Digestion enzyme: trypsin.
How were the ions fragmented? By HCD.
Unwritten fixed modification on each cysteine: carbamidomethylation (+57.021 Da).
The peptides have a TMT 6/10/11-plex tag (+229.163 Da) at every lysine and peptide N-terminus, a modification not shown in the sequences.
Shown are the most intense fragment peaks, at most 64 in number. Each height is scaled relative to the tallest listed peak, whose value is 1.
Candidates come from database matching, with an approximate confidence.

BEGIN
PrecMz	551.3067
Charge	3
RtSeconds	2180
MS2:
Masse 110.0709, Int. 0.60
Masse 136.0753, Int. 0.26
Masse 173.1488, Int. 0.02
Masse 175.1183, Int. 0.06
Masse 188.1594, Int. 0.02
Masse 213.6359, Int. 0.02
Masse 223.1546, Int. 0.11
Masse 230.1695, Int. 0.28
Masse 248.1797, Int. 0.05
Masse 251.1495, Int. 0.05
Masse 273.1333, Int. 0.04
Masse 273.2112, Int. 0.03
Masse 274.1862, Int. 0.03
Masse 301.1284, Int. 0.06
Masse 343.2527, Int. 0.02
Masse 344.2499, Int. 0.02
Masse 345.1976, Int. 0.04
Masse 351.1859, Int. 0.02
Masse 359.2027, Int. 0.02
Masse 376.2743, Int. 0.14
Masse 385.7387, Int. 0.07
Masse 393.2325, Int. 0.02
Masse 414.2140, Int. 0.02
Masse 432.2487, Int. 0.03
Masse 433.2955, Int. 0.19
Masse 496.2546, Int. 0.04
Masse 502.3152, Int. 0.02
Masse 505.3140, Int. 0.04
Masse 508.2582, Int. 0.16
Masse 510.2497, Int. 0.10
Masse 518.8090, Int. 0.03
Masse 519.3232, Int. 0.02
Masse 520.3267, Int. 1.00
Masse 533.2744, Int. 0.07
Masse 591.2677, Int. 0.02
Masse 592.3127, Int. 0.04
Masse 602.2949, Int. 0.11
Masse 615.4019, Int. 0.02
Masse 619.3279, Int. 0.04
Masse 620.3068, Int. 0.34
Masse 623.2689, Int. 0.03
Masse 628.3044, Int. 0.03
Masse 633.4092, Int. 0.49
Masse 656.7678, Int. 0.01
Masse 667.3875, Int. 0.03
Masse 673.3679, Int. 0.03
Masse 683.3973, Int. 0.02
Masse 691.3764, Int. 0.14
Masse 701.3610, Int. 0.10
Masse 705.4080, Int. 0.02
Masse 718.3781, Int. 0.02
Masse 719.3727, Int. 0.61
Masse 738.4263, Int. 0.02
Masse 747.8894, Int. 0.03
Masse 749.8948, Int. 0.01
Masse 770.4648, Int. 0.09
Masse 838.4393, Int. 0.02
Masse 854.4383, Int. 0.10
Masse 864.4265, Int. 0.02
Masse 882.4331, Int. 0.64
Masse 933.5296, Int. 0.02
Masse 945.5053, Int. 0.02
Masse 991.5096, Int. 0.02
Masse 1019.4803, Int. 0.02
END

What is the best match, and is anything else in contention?
DSTSVYHISGK (prob. 99%)

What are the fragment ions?
immonium H 110.07 | immonium Y 136.08 | int. HI-CO 223.15 | cleaved tag 230.17 | int. HI 251.15 | int. YH-CO 273.13 | int. YH 301.13 | b1 345.20 | y1 376.27 | y5 2+ 385.74 | b2-H2O 414.21 | y2 433.30 | y3-H2O 502.32 | b7 2+ 510.25 | y3 520.33 | b3 533.27 | a4 592.31 | b4-H2O 602.29 | y4-H2O 615.40 | b4 620.31 | y4 633.41 | a5 691.38 | b5-H2O 701.36 | b5 719.37 | y5 770.46 | a6 854.44 | b6-H2O 864.43 | b6 882.43 | y6 933.53

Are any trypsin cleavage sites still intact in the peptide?
There are none.

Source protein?
Structural maintenance of chromosomes protein 4 (Smc4, Q8CG47, Mus musculus), residues 190 to 200.

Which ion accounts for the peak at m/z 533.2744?
The peak at m/z 533.2744 is assigned to b3, which represents the first 3 residues (DST), charge 1+.